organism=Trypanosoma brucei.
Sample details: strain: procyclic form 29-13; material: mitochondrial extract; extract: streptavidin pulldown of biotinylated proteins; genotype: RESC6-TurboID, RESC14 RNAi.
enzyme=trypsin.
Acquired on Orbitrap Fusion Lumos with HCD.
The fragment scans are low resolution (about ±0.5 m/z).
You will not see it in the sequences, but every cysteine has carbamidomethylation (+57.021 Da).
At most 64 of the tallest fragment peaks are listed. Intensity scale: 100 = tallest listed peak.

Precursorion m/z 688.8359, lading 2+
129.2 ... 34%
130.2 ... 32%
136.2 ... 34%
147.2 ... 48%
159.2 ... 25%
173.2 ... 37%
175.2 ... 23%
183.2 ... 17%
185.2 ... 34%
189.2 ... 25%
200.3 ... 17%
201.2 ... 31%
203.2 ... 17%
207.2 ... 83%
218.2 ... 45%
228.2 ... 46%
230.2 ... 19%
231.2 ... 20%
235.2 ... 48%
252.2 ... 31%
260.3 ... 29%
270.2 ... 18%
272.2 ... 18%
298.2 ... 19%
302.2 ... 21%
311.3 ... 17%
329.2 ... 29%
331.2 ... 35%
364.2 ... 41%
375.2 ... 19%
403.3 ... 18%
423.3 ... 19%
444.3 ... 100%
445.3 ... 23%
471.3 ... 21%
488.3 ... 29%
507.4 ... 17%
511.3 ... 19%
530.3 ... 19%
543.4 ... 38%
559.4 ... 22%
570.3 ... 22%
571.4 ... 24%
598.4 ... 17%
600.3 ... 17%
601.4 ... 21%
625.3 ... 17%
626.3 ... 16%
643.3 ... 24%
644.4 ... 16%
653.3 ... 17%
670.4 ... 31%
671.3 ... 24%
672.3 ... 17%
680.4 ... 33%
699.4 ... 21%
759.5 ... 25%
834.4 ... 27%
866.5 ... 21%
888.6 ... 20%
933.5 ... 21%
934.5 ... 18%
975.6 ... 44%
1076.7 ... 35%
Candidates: {"SFEFWHVPEAK": "99%"}
PTMs: none | Formula: C67H89N15O17 | Monoisotopic mass: 1375.6561 Da | Intensity explained: 40% | Cleavages seen: 8 of 10 | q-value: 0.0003 | Organism: Trypanosoma brucei
Fragment annotation:
129.2 ... 34% y1-H2O+
130.2 ... 32% n/a
136.2 ... 34% n/a
147.2 ... 48% y1+
159.2 ... 25% Imm-W
173.2 ... 37% n/a
175.2 ... 23% n/a
183.2 ... 17% n/a
185.2 ... 34% n/a
189.2 ... 25% n/a
200.3 ... 17% y2-H2O+
201.2 ... 31% y2-NH3+
203.2 ... 17% n/a
207.2 ... 83% a2+
218.2 ... 45% y2+
228.2 ... 46% n/a
230.2 ... 19% n/a
231.2 ... 20% n/a
235.2 ... 48% b2+
252.2 ... 31% n/a
260.3 ... 29% n/a
270.2 ... 18% n/a
272.2 ... 18% n/a
298.2 ... 19% n/a
302.2 ... 21% n/a
311.3 ... 17% n/a
329.2 ... 29% y3-H2O+
331.2 ... 35% n/a
364.2 ... 41% b3+
375.2 ... 19% n/a
403.3 ... 18% n/a
423.3 ... 19% n/a
444.3 ... 100% y4+
445.3 ... 23% y4+ isotope
471.3 ... 21% n/a
488.3 ... 29% n/a
507.4 ... 17% y8++
511.3 ... 19% b4+
530.3 ... 19% n/a
543.4 ... 38% y5+
559.4 ... 22% n/a
570.3 ... 22% n/a
571.4 ... 24% n/a
598.4 ... 17% n/a
600.3 ... 17% n/a
601.4 ... 21% n/a
625.3 ... 17% n/a
626.3 ... 16% n/a
643.3 ... 24% n/a
644.4 ... 16% n/a
653.3 ... 17% n/a
670.4 ... 31% n/a
671.3 ... 24% n/a
672.3 ... 17% n/a
680.4 ... 33% y6+
699.4 ... 21% n/a
759.5 ... 25% n/a
834.4 ... 27% b6+
866.5 ... 21% y7+
888.6 ... 20% n/a
933.5 ... 21% b7+
934.5 ... 18% n/a
975.6 ... 44% n/a
1076.7 ... 35% n/a